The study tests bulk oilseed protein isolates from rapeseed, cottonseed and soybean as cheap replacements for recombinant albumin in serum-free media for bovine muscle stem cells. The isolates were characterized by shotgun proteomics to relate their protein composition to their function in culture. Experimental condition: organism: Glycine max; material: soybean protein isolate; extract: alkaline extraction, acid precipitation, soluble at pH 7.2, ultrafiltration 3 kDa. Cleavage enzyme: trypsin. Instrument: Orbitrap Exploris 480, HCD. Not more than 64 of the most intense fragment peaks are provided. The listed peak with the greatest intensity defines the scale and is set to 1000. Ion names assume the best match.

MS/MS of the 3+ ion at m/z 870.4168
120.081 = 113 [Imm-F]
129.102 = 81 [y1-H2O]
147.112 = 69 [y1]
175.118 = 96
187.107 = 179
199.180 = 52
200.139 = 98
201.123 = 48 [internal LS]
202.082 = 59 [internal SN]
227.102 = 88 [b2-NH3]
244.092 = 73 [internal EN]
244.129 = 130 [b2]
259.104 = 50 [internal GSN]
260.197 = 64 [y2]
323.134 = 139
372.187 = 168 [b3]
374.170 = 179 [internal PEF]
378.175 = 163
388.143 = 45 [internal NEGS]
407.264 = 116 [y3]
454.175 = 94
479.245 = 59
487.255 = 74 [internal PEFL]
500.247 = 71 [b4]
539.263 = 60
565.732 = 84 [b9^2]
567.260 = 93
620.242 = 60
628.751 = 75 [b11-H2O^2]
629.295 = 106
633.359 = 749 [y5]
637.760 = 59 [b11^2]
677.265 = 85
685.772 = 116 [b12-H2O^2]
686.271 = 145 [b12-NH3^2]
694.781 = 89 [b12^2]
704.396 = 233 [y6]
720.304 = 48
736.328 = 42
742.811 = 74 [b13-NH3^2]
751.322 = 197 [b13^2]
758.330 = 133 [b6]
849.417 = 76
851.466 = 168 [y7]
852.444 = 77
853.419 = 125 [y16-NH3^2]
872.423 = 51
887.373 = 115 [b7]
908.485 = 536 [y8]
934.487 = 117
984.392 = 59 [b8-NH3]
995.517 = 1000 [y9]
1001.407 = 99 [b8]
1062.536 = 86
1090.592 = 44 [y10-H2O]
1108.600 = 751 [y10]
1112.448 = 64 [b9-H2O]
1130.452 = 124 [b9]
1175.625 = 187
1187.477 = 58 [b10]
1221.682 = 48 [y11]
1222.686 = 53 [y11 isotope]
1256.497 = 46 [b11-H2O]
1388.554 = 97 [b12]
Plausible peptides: {"GK(cm)QQEEENEGSNILSGFAPEFLK": 0.75}